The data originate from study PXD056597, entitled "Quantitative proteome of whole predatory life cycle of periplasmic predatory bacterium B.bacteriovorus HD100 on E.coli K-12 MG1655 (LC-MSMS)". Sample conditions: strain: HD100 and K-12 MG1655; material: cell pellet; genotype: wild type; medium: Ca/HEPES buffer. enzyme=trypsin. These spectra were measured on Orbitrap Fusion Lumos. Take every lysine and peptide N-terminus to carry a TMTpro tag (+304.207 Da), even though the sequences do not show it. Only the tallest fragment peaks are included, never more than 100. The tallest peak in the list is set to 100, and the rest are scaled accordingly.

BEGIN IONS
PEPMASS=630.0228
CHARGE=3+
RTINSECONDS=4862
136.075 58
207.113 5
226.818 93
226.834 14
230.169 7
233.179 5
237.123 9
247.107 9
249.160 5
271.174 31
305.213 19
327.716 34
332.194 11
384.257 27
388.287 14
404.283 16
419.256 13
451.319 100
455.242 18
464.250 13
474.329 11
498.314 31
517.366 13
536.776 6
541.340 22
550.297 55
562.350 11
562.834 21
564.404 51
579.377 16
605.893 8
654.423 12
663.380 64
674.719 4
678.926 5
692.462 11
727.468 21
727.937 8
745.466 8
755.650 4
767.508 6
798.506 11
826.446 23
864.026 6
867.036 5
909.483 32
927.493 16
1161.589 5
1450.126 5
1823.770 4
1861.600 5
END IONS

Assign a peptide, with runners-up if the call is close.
{"NMIYTYAYLK": "99%"}

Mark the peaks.
| m/z | ion |
|---|---|
| 451.319 | y(1)+ |
| 663.380 | b(3)+ |
| 136.075 | imm. Y |
| 550.297 | b(2)+ |
| 564.404 | y(2)+ |
| 909.483 | b(5)-H2O+ |
| 826.446 | b(4)+ |
| 727.468 | y(3)+ |
| 305.213 | whole tag |
| 927.493 | b(5)+ |
| 419.256 | b(1)+ |
| 798.506 | y(4)+ |
| 1161.589 | b(7)+ |